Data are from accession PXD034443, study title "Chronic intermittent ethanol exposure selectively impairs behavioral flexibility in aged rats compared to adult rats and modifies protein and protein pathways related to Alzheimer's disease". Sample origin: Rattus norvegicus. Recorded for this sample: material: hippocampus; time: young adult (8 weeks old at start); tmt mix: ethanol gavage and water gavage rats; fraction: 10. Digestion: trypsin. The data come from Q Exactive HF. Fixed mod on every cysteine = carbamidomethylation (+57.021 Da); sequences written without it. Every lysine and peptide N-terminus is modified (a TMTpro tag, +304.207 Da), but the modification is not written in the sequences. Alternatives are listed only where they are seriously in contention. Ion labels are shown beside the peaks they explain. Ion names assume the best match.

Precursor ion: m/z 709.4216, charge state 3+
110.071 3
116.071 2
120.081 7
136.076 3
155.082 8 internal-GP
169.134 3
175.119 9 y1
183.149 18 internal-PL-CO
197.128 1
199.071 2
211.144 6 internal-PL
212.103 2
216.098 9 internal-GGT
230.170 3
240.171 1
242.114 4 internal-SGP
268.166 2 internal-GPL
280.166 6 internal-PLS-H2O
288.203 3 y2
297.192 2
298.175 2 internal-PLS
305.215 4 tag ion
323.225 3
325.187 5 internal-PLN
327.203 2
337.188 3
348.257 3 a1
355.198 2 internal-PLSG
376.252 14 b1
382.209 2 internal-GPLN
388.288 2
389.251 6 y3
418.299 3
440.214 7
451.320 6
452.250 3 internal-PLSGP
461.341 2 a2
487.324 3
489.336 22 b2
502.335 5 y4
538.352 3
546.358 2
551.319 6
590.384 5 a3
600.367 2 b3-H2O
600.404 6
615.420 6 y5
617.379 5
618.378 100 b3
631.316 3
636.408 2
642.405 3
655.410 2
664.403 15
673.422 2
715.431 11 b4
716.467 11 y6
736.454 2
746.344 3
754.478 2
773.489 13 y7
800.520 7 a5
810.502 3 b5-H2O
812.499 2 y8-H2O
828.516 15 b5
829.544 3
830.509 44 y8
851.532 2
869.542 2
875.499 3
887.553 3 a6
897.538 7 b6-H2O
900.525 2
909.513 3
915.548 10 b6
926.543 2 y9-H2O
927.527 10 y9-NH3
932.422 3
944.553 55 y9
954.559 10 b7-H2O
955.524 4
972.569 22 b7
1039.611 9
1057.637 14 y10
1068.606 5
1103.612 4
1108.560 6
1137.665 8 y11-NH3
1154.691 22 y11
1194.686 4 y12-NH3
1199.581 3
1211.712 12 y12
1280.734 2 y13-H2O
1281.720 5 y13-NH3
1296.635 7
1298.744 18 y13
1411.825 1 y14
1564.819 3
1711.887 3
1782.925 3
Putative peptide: AIEPLSGPLNGGTLLTIR
Certainty: 99%
Close rivals: none in contention
Formula: C89[13C]7H165N23[15N]2O28
Theoretical neutral mass: 2125.2431 Da
Share of listed intensity explained: 76%
Bond coverage: 17 of 17
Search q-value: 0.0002
Precursor neutral mass: 2125.243 Da
Order not shown by the fragments: none